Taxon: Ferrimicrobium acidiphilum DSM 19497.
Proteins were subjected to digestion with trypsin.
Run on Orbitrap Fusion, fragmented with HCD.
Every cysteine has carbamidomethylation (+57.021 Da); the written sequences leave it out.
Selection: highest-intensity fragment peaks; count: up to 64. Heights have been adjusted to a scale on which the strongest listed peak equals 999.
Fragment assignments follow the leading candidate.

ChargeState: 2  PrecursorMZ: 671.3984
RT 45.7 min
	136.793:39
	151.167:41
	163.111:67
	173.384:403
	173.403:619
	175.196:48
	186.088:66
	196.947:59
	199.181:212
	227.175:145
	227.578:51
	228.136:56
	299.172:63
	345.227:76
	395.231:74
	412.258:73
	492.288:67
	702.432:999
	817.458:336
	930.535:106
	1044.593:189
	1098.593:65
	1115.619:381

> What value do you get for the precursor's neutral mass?
Result 1340.782 Da; calc: (m/z − 1.00728) × 2.

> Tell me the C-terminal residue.
L/I, that is, leucine or isoleucine.

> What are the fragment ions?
{"345.227": "y3 +GRL", "492.288": "y4 +F", "702.432": "y6 +PL", "817.458": "y7 +D", "930.535": "y8 +L", "1044.593": "y9 +N", "1115.619": "y10 +A", "227.175": "b2 +LL", "412.258": "b4 +AN", "1098.593": "y10-NH3", "395.231": "b4-NH3", "199.181": "a2", "186.088": "AN internal", "228.136": "NL internal", "299.172": "LAN internal"}

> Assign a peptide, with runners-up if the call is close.
1. LLANLDPLFGRL [almost certain]

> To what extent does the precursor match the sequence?
The mass error is +0.5 ppm, as the calculated m/z is 671.3981.